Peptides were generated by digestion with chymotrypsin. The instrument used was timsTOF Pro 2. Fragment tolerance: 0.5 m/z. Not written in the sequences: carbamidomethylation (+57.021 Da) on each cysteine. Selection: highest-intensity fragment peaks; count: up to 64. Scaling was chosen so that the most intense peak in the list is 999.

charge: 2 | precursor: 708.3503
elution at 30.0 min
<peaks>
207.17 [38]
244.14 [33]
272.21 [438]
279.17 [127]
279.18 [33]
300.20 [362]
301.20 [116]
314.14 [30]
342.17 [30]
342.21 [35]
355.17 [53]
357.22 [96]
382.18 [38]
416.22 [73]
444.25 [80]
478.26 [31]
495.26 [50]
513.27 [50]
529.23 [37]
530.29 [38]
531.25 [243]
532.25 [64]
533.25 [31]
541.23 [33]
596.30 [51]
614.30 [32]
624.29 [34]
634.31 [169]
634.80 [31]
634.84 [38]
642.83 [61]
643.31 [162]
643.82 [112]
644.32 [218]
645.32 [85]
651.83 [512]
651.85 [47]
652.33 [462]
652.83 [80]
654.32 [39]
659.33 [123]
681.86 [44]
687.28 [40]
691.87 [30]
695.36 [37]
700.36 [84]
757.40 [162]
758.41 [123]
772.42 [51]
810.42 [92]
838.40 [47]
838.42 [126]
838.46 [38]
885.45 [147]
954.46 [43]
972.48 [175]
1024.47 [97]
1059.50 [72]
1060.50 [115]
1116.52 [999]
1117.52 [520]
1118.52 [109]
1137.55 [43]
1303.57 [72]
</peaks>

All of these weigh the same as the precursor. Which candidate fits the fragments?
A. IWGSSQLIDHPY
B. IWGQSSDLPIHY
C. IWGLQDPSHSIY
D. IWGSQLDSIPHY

Answer A: IWGSSQLIDHPY.

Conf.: almost certain
Explained peaks: 272.21 -> a2+, 279.17 -> y2+, 300.20 -> b2+, 357.22 -> b3+, 444.25 -> b4+, 530.29 -> y9++, 531.25 -> y4+ or b5+, 644.32 -> y5+, 645.32 -> y5+ isotope, 651.83 -> y11++, 659.33 -> b6+, 757.40 -> y6+, 772.42 -> b7+, 885.45 -> y7+ or b8+, 954.46 -> y8-H2O+, 972.48 -> y8+, 1059.50 -> y9+, 1116.52 -> y10+, 1117.52 -> y10+ isotope, 1137.55 -> b10+